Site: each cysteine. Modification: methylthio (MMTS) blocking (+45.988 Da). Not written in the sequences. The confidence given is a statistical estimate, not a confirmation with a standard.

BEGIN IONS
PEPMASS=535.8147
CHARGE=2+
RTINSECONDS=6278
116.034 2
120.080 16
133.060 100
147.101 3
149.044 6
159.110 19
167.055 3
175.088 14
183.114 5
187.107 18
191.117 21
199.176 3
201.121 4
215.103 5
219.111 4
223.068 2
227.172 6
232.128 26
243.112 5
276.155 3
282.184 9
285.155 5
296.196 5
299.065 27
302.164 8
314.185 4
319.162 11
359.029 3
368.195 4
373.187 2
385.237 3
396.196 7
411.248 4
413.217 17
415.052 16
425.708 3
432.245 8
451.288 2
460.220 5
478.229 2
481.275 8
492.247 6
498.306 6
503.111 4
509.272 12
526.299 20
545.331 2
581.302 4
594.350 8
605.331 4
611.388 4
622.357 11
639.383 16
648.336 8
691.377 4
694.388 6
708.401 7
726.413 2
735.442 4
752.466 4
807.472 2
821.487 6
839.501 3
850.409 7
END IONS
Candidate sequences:
- LGNQLLLSVN | 0.99
Chemical formula: C47H83N13O15
Calculated monoisotopic mass: 1069.6132 Da
Error: +1.6 ppm
Matched intensity: 51%
Backbone bonds with an ion: 7 of 9
Protein match: GLOBIN domain-containing protein (HPBE_LOCUS8958, A0A183FNA3)
Position in protein: 85-94
Protein's organism: Heligmosomoides polygyrus
Neutral mass: 1069.615 Da
Specificity: one end was not made by the enzyme
Stretches of unproven order: L1-N3
Explained peaks:
y1 133.060
y2 232.128
b5 526.299
int(SV) 187.107
b4 413.217
b6 639.383
b5-NH3 509.272
y3 319.162
b6-NH3 622.357
y4 432.245
a5 498.306
b8-H2O 821.487
int(LS-H2O) 183.114
b3 285.155
y2-NH3 215.103
int(LS) 201.121
b7-NH3 735.442
a6 611.388
b7 752.466
b8 839.501
y5 545.331
y1-NH3 116.034

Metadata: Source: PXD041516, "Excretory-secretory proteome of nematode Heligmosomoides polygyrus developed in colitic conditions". Species sampled: Heligmosomoides polygyrus bakeri. Sample details: material: excretory-secretory products; time: L4 stage (6 days post infection). The peptides come from proteins digested with trypsin. Spectra from LTQ Orbitrap Elite.